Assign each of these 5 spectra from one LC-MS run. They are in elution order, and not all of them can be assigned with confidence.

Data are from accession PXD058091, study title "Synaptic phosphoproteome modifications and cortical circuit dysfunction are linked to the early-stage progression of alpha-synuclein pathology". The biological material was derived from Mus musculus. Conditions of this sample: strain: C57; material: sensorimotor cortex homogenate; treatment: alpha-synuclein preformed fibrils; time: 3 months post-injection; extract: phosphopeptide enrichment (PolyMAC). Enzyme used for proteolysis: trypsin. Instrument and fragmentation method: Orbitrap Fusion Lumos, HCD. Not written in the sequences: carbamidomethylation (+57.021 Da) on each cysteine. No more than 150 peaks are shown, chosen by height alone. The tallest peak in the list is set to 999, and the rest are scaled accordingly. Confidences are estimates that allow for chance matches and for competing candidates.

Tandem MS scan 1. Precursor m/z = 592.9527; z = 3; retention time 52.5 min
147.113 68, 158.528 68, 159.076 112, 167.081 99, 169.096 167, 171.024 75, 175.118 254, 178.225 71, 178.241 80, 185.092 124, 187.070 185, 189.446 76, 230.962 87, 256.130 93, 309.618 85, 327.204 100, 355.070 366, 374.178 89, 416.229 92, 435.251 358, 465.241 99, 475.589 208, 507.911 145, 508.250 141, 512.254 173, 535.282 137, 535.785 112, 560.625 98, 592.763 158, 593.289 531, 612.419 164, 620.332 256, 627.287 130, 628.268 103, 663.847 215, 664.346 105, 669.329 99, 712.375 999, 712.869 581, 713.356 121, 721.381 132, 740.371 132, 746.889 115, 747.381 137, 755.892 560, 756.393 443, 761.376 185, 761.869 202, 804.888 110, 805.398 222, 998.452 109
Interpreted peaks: y1 = 175.118, y4 = 416.229, y8²⁺ = 435.251, y12²⁺ = 669.329, y14²⁺ = 761.376, y14³⁺ = 507.911, y15²⁺ = 804.888, b2 = 169.096, b3 = 256.130, y10-H3PO4²⁺ = 535.282, y12-H3PO4²⁺ = 620.332, y13-H3PO4²⁺ = 663.847, y14-H3PO4²⁺ = 712.375, y15-H3PO4²⁺ = 755.892, int PS-H2O = 167.081, int PS = 185.092, y14³⁺ M+1 = 508.250, y10-H3PO4²⁺ M+1 = 535.785, y13-H3PO4²⁺ M+1 = 664.346, y15-H3PO4²⁺ M+1 = 756.393
Ranked matches: {"APSPSGLMS[+79.9663]PSRLPGSR": "very strong, 98%"}

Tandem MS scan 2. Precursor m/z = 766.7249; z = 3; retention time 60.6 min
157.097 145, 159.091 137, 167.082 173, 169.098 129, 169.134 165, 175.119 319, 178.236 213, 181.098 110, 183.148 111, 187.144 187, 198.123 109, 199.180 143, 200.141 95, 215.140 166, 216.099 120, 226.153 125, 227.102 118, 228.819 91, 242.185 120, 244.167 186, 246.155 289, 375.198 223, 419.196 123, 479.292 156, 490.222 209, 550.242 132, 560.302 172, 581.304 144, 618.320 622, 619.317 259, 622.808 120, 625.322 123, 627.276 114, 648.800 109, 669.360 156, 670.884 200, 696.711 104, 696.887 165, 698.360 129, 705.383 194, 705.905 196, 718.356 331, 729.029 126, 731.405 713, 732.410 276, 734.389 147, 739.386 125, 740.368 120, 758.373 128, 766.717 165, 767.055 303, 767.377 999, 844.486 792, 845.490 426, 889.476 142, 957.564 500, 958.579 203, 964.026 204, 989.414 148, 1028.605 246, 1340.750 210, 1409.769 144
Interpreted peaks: y1 = 175.119, y2 = 246.155, y3 = 375.198, y4 = 490.222, y5 = 618.320, y6 = 731.405, y7 = 844.486, y8 = 957.564, y8²⁺ = 479.292, y9 = 1028.605, y12 = 1340.750, y12²⁺ = 670.884, y19³⁺ = 729.029, b2 = 215.140, b4 = 419.196, b5 = 550.242, y13-H3PO4 = 1409.769, y13-H3PO4²⁺ = 705.383, b11-NH3²⁺ = 627.276, a2 = 187.144, int NT = 216.099, int LK = 242.185, y6 M+1 = 732.410, y7 M+1 = 845.490
Ranked matches: {"LTM[+15.9949]GMLKS[+79.9663]PNTAILIKDEAR": "moderate, 70%", "LTMGM[+15.9949]LKS[+79.9663]PNTAILIKDEAR": "very weak, 30%"}
These differ only in where the modification sits.

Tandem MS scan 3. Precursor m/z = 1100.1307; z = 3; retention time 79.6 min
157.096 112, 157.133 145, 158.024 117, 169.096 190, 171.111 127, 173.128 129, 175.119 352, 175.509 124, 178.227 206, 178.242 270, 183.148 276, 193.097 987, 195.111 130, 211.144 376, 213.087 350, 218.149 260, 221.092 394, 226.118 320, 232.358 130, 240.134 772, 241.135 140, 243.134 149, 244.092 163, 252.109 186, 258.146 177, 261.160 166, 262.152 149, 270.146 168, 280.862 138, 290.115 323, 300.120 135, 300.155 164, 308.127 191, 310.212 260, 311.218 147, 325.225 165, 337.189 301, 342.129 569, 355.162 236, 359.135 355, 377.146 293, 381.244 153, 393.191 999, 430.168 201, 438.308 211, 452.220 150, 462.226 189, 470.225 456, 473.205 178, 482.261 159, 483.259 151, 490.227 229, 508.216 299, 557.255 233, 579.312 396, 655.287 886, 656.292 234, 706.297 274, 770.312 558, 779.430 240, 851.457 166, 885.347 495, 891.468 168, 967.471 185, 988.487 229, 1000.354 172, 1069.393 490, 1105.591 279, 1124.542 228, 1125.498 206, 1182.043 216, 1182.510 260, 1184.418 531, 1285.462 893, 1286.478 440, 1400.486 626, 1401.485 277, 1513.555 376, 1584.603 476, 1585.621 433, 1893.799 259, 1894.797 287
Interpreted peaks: y1 = 175.119, y2 = 262.152, y3 = 393.191, y4 = 508.216, y5 = 655.287, y6 = 770.312, y7 = 885.347, y8 = 1000.354, b2 = 221.092, b3 = 308.127, y9-H3PO4 = 1069.393, y10-H3PO4 = 1184.418, y11-H3PO4 = 1285.462, y12-H3PO4 = 1400.486, y13-H3PO4 = 1513.555, y14-H3PO4 = 1584.603, y17-H3PO4 = 1893.799, y21-H3PO4²⁺ = 1182.043, b3-H2O = 290.115, b4-H2O = 377.146, b5-H2O = 490.227, a2 = 193.097, int VA = 171.111, int PL-CO = 183.148, int PL = 211.144, int PD = 213.087, int EK-H2O = 240.134, int DQ = 244.092, int EK = 258.146, int SPD = 300.120, int ALD = 300.155, int PLV = 310.212, int PDE = 342.129, int KPLV = 438.308, int PDEK = 470.225, int EK-H2O M+1 = 241.135, y5 M+1 = 656.292, y12-H3PO4 M+1 = 1401.485, y17-H3PO4 M+1 = 1894.797
Ranked matches: {"GYSSLDQSPDEKPLVALDTDS[+79.9663]DDDFDMSR": "very strong, 99%"}

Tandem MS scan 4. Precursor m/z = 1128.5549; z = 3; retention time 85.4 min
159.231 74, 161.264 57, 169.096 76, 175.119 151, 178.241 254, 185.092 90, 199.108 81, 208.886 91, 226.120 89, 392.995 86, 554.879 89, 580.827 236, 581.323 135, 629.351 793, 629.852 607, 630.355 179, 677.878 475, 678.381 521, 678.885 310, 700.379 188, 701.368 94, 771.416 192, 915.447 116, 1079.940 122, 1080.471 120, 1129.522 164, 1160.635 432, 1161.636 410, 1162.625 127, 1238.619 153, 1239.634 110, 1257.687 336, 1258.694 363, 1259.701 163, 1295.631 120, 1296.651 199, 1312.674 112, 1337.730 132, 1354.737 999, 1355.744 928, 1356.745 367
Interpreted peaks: y1 = 175.119, y11 = 1160.635, y11²⁺ = 580.827, y12 = 1257.687, y12²⁺ = 629.351, y13 = 1354.737, y13²⁺ = 677.878, b2 = 169.096, b7 = 700.379, b8 = 771.416, b12 = 1238.619, b13 = 1295.631, y13-NH3 = 1337.730, int PS = 185.092, int PT = 199.108, int QP = 226.120, y11²⁺ M+1 = 581.323, y12²⁺ M+1 = 629.852, y12²⁺ M+2 = 630.355, y13²⁺ M+1 = 678.381, y13²⁺ M+2 = 678.885, y11 M+1 = 1161.636, y12 M+1 = 1258.694, y12 M+2 = 1259.701, y13 M+1 = 1355.744, y13 M+2 = 1356.745
Ranked matches: {"APPSPHIAPSPWGPSS[+79.9663]PTGQPPPGAQSSVVIFR": "weak, 60%", "APPSPHIAPSPWGPS[+79.9663]SPTGQPPPGAQSSVVIFR": "very weak, 15%", "APPSPHIAPSPWGPSSPT[+79.9663]GQPPPGAQSSVVIFR": "very weak, 10%", "APPSPHIAPS[+79.9663]PWGPSSPTGQPPPGAQSSVVIFR": "very weak, 5%"}
These differ only in where the modification sits.

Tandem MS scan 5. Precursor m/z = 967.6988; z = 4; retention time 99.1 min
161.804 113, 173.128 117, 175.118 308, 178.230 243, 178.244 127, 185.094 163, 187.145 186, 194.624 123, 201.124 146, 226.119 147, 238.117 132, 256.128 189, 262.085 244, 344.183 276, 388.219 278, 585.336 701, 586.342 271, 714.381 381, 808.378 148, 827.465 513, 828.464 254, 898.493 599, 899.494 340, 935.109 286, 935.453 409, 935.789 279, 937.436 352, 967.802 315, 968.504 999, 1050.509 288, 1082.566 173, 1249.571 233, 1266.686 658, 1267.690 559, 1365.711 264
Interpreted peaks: y1 = 175.118, y5 = 585.336, y6 = 714.381, y7 = 827.465, y8 = 898.493, y12 = 1266.686, b2 = 262.085, int QP = 226.119, int PAS-H2O = 238.117, int PAS = 256.128, y5 M+1 = 586.342, y7 M+1 = 828.464, y8 M+1 = 899.494, y12 M+1 = 1267.690
Ranked matches: {"TCFS[+79.9663]PASDGSDFTFLRPLS[+79.9663]VQQPSALALEPEALR": "very weak, 10%", "TCFS[+79.9663]PASDGS[+79.9663]DFTFLRPLSVQQPSALALEPEALR": "very weak, 10%", "TCFS[+79.9663]PAS[+79.9663]DGSDFTFLRPLSVQQPSALALEPEALR": "very weak, 10%", "TCFS[+79.9663]PASDGSDFT[+79.9663]FLRPLSVQQPSALALEPEALR": "very weak, 5%"}
These differ only in where the modification sits.